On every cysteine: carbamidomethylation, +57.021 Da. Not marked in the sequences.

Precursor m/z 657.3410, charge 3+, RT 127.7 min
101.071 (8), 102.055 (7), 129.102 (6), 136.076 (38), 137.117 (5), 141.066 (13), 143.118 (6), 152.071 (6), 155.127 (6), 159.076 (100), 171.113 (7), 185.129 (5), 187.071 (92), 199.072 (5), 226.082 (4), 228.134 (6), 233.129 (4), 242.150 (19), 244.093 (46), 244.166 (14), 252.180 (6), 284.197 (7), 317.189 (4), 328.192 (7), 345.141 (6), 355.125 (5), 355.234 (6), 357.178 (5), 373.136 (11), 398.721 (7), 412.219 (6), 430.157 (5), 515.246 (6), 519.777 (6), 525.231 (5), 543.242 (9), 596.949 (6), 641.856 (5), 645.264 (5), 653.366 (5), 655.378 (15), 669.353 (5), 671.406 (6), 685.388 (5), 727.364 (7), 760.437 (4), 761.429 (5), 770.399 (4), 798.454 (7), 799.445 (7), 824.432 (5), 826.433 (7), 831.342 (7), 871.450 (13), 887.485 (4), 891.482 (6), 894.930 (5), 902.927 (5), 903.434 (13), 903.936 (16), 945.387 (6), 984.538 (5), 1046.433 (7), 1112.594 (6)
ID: DAGEGLLAVQITDQ(deam)EGKPK (0.95)
Modifications: deamidation on Q14
Elemental formula: C84H140N22O32
Theoretical neutral mass: 1969.0004 Da
Mass error: +0.4 ppm
Bonds covered: 9 of 18
From protein: Filamin-B (FLNB, O75369)
Species: Homo sapiens
Ions assigned:
101.071 → imm. Q
102.055 → imm. E
129.102 → y1-H2O
143.118 → GL-CO internal
159.076 → a2
171.113 → GL internal
185.129 → LA internal
187.071 → b2
226.082 → b3-H2O
228.134 → VQ internal
242.150 → QI internal
244.093 → b3
244.166 → y2
284.197 → GLL internal
345.141 → a4
355.125 → b4-H2O
355.234 → y3-NH3
357.178 → GEGL internal
373.136 → b4
412.219 → EGKP internal
430.157 → b5
515.246 → a6
525.231 → b6-H2O
543.242 → b6
669.353 → y6-H2O
727.364 → b8
799.445 → y15²⁺
826.433 → b9
903.434 → y8
903.936 → b18-NH3²⁺

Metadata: The sample was obtained from Homo sapiens. Conditions of this sample: material: cells; strain: 143B.TK- and its rho0 derivative (mixed); method: SILAC labelling, Q Exactive; silac mix: rho0 cells versus parental 143B.TK- cells. Protease: trypsin. Precursor fragmentation: HCD.